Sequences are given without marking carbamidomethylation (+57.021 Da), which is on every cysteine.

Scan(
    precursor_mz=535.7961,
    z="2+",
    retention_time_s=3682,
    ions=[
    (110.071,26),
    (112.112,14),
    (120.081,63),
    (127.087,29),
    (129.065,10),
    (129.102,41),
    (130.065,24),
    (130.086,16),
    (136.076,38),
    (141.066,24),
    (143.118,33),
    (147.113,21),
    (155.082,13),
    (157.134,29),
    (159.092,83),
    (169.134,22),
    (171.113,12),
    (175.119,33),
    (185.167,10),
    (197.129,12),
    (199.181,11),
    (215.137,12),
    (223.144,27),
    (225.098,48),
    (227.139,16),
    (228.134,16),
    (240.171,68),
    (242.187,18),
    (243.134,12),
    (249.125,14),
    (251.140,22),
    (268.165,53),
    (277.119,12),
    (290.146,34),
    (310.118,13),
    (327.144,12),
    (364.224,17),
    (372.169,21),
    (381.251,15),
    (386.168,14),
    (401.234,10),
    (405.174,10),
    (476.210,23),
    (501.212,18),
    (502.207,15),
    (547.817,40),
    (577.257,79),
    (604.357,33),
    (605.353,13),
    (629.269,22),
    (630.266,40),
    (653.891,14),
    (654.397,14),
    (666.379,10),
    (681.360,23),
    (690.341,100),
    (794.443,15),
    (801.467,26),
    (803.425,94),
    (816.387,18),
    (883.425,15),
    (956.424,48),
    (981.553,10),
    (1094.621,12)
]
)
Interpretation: (+26.02)-QLLLTADDR
Confidence: 0.75
Neutral mass: 1069.578 Da
Peaks accounted for: {"690.34": "y6+", "803.43": "y7+", "577.26": "y5+", "240.17": "a2+", "268.17": "b2+", "290.15": "y2+", "175.12": "y1+", "127.09": "a1+", "476.21": "y4+", "251.14": "b2-NH3+", "364.22": "b3-NH3+", "381.25": "b3+", "155.08": "b1+", "405.17": "y3+"}

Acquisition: Organism(s): Mus musculus. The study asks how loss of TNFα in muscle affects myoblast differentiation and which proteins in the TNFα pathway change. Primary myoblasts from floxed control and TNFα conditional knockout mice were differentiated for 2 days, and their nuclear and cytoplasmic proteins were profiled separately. Sample conditions: material: primary myoblasts; genotype: floxed control (Tnf flox); time: 2 days differentiation; extract: nuclear protein fraction. Enzymatic digestion was performed using trypsin. The fragmentation method was HCD, and the measurements were made on Orbitrap Exploris 480.